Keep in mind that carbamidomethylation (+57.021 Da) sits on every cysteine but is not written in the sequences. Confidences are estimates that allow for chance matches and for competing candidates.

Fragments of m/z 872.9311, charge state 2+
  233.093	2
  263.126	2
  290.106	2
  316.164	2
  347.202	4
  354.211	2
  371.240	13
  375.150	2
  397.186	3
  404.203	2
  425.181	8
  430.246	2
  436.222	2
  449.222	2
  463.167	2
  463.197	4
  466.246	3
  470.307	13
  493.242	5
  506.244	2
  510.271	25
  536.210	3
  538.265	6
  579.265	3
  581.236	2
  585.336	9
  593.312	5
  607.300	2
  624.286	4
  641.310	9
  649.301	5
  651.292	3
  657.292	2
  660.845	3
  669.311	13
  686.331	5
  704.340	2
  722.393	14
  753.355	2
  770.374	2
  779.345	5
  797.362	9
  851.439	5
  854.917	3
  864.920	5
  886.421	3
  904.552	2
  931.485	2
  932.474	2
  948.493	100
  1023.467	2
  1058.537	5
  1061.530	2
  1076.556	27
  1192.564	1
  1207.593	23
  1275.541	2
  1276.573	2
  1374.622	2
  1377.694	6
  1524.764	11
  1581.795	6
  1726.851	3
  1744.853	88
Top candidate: YGFGLMQPEHDVPVR
Confidence: 0.99
Other candidates: -
PTMs: none
Elemental formula: C79H117N21O22S
Monoisotopic mass: 1743.8403 Da
Precursor mass error: +4.2 ppm
Bonds covered: 12 of 14
Organism: Homo sapiens
Neutral mass: 1743.848 Da
Explained peaks:
  233.093	2 ?
  263.126	2 ?
  290.106	2 ?
  316.164	2 ?
  347.202	4 ?
  354.211	2 y3-NH3
  371.240	13 y3
  375.150	2 ?
  397.186	3 a4
  404.203	2 ?
  425.181	8 b4
  430.246	2 ?
  436.222	2 ?
  449.222	2 internal-FGLM
  463.167	2 ?
  463.197	4 ?
  466.246	3 ?
  470.307	13 y4
  493.242	5 ?
  506.244	2 ?
  510.271	25 a5
  536.210	3 ?
  538.265	6 b5
  579.265	3 ?
  581.236	2 ?
  585.336	9 y5
  593.312	5 ?
  607.300	2 ?
  624.286	4 ?
  641.310	9 a6
  649.301	5 ?
  651.292	3 b6-H2O
  657.292	2 ?
  660.845	3 y11²⁺
  669.311	13 b6
  686.331	5 ?
  704.340	2 ?
  722.393	14 y6
  753.355	2 ?
  770.374	2 ?
  779.345	5 b7-H2O
  797.362	9 b7
  851.439	5 y7
  854.917	3 ?
  864.920	5 ?
  886.421	3 ?
  904.552	2 ?
  931.485	2 ?
  932.474	2 ?
  948.493	100 y8
  1023.467	2 b9
  1058.537	5 y9-H2O
  1061.530	2 ?
  1076.556	27 y9
  1192.564	1 ?
  1207.593	23 y10
  1275.541	2 b11
  1276.573	2 ?
  1374.622	2 b12
  1377.694	6 y12
  1524.764	11 y13
  1581.795	6 y14
  1726.851	3 ?
  1744.853	88 precursor

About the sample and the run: The origin of the sample is Homo sapiens. Cleavage enzyme: trypsin. Tandem mass spectra were obtained on timsTOF Pro. Note that fragments of known charge are reported as if singly charged.